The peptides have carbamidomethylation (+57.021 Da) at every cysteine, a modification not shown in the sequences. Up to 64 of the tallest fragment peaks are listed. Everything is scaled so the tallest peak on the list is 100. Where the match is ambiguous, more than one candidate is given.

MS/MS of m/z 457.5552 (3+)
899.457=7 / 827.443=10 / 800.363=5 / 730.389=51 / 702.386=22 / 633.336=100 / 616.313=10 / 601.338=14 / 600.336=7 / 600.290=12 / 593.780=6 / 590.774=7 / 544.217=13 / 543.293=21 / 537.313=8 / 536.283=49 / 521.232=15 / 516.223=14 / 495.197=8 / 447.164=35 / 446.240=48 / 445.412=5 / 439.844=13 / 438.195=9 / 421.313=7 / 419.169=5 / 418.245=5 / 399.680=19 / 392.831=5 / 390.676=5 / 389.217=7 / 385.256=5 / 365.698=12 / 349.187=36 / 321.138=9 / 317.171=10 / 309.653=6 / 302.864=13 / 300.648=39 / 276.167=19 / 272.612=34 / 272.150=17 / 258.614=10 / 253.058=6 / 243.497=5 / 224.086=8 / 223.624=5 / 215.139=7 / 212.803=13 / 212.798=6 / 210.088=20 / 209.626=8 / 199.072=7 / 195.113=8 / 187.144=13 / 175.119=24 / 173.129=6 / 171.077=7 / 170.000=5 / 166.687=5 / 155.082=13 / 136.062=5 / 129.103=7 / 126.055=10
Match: AT(+79.97)PPPPPPPTYR - 98%
Formula: C61H92N15O19P
Calculated monoisotopic mass: 1369.6432 Da
Precursor error: +0.4 ppm
Bond coverage: 7 of 11
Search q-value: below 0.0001
Protein's organism: Homo sapiens
Neutral mass: 1369.644 Da
What each peak is: b2-H3PO4 = 155.08; y1 = 175.12; int(PP) = 195.11; b2 = 253.06; y5++ = 317.17; b4-H3PO4 = 349.19; y6++ = 365.70; int(PPPP) = 389.22; a4 = 419.17; b5-H3PO4 = 446.24; b4 = 447.16; a5 = 516.22; y4 = 536.28; b6-H3PO4 = 543.29; b5 = 544.22; y5-NH3 = 616.31; y5 = 633.34; y6 = 730.39; y7 = 827.44

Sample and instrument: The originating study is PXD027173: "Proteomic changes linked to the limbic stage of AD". Species: Homo sapiens. Sample conditions: material: brain tissue, entorhinal cortex; clinical group: Alzheimer's disease (Braak stage III-IV); extract: Fe(III)-IMAC phosphopeptide enrichment. The peptides come from proteins digested with trypsin. The instrument in this experiment was Q Exactive HF; ions were fragmented by HCD.